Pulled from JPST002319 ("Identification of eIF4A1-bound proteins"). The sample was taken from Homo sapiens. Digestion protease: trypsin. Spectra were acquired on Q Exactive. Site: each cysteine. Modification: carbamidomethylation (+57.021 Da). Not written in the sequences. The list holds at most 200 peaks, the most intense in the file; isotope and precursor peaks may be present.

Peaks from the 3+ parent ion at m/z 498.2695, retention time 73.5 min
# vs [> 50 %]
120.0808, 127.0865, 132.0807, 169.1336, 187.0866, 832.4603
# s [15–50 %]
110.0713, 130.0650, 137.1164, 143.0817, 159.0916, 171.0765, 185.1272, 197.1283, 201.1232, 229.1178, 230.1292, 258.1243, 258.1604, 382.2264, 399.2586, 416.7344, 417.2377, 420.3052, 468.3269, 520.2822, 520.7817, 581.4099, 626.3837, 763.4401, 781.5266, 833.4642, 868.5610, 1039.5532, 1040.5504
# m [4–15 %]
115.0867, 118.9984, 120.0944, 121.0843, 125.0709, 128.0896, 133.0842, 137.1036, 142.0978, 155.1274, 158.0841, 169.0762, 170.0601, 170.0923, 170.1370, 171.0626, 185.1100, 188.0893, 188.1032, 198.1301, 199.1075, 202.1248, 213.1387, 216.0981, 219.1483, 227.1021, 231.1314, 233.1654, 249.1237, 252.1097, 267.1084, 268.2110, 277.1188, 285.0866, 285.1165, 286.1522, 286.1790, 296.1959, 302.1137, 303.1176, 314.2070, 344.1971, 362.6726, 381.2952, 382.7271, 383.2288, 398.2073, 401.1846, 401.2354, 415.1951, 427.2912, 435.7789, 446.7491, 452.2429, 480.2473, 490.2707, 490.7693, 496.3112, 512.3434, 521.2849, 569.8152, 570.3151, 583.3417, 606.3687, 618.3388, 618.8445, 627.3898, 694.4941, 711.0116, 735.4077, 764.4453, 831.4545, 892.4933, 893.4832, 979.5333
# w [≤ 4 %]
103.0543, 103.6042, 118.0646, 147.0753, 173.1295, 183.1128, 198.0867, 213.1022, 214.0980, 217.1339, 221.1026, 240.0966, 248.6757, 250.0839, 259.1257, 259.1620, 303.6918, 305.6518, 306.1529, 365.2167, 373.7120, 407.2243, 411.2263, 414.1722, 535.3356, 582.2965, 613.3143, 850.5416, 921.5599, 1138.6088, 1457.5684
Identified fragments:
185.1272 → y1
420.3052 → y3
535.3356 → y4
606.3687 → y5
303.6918 → y5²⁺
735.4077 → y6
832.4603 → y7
416.7344 → y7²⁺
979.5333 → y8
490.2707 → y8²⁺
286.1522 → b2
401.1846 → b3
258.1604 → a2
415.1951 → WDL internal
120.0808 → F immonium
159.0916 → W immonium
121.0843 → F immonium M+1
259.1620 → a2 M+1
417.2377 → y7²⁺ M+1
490.7693 → y8²⁺ M+1
833.4642 → y7 M+1
Ranking:
  VWDLFPEADK[+8.0142]VR[+10.0083] (strong)
Modified residues: a heavy SILAC label on K10 and a heavy SILAC label on R12; Precursor error: +1.7 ppm; Intensity explained: 23%; Bonds covered: 9 of 11; Measured neutral mass: 1491.787 Da; Stretches of unproven order: V1-W2, K10-V11